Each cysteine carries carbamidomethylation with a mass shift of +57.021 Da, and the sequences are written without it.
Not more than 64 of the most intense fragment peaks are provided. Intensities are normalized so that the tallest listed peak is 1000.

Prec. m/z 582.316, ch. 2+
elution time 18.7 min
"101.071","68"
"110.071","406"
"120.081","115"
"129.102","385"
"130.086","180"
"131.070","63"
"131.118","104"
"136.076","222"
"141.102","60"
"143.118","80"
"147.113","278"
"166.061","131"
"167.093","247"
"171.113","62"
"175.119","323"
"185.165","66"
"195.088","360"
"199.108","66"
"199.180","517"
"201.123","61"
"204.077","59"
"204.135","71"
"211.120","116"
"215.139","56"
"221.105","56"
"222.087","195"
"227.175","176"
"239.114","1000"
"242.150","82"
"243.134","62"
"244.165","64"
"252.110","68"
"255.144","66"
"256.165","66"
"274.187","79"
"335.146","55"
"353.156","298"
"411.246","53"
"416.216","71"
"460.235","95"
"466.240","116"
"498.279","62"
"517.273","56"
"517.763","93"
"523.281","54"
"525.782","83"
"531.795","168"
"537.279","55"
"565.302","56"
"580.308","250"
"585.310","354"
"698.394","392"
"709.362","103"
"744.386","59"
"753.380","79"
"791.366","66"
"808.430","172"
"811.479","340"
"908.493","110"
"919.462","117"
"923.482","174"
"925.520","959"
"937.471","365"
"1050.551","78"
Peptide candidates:
1. THNLLSSHVR: 99%
Monoisotopic mass: 1162.6207 Da; Share of listed intensity explained: 53%; Bonds covered: 9 of 9; Protein match: Multifunctional methyltransferase subunit TRM112-like protein (TRMT112, Q9UI30); Position in protein: 5-14; Organism: Homo sapiens; Measured neutral mass: 1162.617 Da; Order taken from the database: none
Marked peaks: {"y1": 175.119, "y2": 274.187, "y3": 411.246, "y4": 498.279, "y5": 585.310, "y6": 698.394, "y7": 811.479, "y8": 925.520, "y9(2+)": 531.795, "b2": 239.114, "b3": 353.156, "b4": 466.240, "y8-NH3": 908.493, "y9-NH3(2+)": 523.281, "b2-H2O": 221.105, "b3-H2O": 335.146, "a2": 211.120, "int LL-CO": 199.180, "int LS": 201.123, "int LL": 227.175, "int HN": 252.110, "H immonium": 110.071}

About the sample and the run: Species sampled: Homo sapiens. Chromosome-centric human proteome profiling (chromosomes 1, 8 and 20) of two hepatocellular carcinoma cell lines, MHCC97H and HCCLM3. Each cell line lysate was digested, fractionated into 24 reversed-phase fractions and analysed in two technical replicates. Sample details: run type: fraction series; strain: MHCC97H; material: cells; health: hepatocellular carcinoma; method: Q Exactive, data-dependent LC-MS/MS. Method used for fragmentation: HCD.